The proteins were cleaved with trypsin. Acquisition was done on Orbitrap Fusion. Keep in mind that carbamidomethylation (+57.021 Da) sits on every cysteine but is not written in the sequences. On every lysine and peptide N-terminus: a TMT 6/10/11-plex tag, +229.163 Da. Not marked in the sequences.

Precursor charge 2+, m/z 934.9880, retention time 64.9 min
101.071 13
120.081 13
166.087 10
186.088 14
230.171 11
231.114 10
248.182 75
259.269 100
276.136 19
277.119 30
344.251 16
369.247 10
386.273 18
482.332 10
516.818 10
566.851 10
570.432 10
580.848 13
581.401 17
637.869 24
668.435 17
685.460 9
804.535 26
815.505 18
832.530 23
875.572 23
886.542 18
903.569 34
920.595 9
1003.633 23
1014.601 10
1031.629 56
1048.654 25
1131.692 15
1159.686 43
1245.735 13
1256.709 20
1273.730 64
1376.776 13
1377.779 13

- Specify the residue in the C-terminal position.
  Phenylalanine, symbol F.

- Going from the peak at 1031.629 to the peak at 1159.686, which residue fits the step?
  The residue matching the gap of 128.057 is glutamine (Q), residue mass 128.059.

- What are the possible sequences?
  RLVSFAQQNMGGGQF
Certainty: 99%

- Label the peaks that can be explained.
  101.071,Q immonium
120.081,F immonium
166.087,y1
186.088,internal GQ
230.171,intact tag
276.136,y2-H2O
277.119,y2-NH3
386.273,b1
482.332,b2-NH3
570.432,a3
581.401,b3-NH3
668.435,b4-NH3
685.460,b4
804.535,a5
815.505,b5-NH3
832.530,b5
875.572,a6
886.542,b6-NH3
903.569,b6
1003.633,a7
1014.601,b7-NH3
1031.629,b7
1131.692,a8
1159.686,b8
1245.735,a9
1256.709,b9-NH3
1273.730,b9

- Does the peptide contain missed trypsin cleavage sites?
  1, C-terminal to R1.

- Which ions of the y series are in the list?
  y1.

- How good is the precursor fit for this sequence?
  We calculate m/z 934.9856, so the error is +2.6 ppm.

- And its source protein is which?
  Small, acid-soluble spore protein A (sspA, P04831), residues 55 to 69.